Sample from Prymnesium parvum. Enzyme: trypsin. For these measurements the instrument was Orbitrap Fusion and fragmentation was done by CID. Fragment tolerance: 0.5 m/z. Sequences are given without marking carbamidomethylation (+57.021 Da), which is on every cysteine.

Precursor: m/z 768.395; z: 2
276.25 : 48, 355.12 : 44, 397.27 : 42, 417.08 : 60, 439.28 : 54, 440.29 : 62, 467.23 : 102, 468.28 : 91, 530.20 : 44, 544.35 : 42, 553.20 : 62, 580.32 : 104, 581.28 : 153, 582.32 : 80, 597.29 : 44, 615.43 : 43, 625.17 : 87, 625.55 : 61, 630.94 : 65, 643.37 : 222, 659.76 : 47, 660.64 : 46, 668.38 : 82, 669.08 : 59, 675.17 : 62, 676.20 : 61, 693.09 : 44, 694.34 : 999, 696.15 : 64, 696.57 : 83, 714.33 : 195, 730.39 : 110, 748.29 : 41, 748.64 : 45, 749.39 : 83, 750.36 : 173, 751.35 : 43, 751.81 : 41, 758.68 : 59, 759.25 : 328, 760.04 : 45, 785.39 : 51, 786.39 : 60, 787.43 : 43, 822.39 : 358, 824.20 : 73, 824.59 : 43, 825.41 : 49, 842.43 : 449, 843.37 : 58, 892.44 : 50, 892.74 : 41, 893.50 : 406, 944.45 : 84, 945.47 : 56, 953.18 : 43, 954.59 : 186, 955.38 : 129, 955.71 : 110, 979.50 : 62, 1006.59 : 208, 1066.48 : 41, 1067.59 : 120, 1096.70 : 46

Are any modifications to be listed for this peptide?
Modifications to report: none.

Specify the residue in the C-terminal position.
Arginine, written R.

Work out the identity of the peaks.
597.29 = y5+ | 694.34 = y6+ | 822.39 = y7+ | 893.50 = y8+ | 1006.59 = y9+ | 668.38 = y12++ | 530.20 = b5+ | 643.37 = b6+ | 714.33 = b7+ | 842.43 = b8+ | 580.32 = y5-NH3+ | 615.43 = a6+ | 759.25 = precursor-H2O++ | 843.37 = b8+ M+1

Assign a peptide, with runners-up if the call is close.
VTTDLLAQPFSMGR (99%)

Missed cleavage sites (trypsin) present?
There are none.

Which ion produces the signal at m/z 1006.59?
Ion: y9+. m/z: 1006.59. Corresponds to the last 9 residues (LAQPFSMGR), charge 1+.

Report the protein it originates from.
Phospholipid/glycerol acyltransferase domain-containing protein (AB1Y20_022172, A0AB34JFK2), residues 211 to 224.